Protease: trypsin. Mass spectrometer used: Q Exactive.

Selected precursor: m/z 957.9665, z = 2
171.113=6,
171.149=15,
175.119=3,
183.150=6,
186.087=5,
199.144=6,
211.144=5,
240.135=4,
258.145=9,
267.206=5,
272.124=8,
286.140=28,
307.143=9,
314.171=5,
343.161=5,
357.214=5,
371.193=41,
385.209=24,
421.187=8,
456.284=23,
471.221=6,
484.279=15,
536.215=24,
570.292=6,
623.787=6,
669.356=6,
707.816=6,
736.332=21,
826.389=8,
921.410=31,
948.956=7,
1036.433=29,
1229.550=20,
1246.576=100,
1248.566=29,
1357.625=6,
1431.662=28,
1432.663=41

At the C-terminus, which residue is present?
K = lysine.

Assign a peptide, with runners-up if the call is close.
1. VVDGIGQPIDGGASLDNC[Carbamidomethyl]K (0.99)

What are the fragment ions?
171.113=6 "internal GI",
171.149=15 "a2",
175.119=3 "unknown",
183.150=6 "internal PI-CO",
186.087=5 "internal GQ",
199.144=6 "b2",
211.144=5 "internal PI",
240.135=4 "unknown",
258.145=9 "unknown",
267.206=5 "unknown",
272.124=8 "internal VDG",
286.140=28 "internal DGI",
307.143=9 "y2",
314.171=5 "b3",
343.161=5 "internal LDN",
357.214=5 "unknown",
371.193=41 "b4",
385.209=24 "internal VDGI",
421.187=8 "y3",
456.284=23 "a5",
471.221=6 "unknown",
484.279=15 "b5",
536.215=24 "y4",
570.292=6 "unknown",
623.787=6 "y12^2",
669.356=6 "b7",
707.816=6 "y14-NH3^2",
736.332=21 "y6",
826.389=8 "unknown",
921.410=31 "y9",
948.956=7 "parent-H2O^2",
1036.433=29 "y10",
1229.550=20 "y12-NH3",
1246.576=100 "y12",
1248.566=29 "unknown",
1357.625=6 "y13-NH3",
1431.662=28 "y14",
1432.663=41 "y14 13C"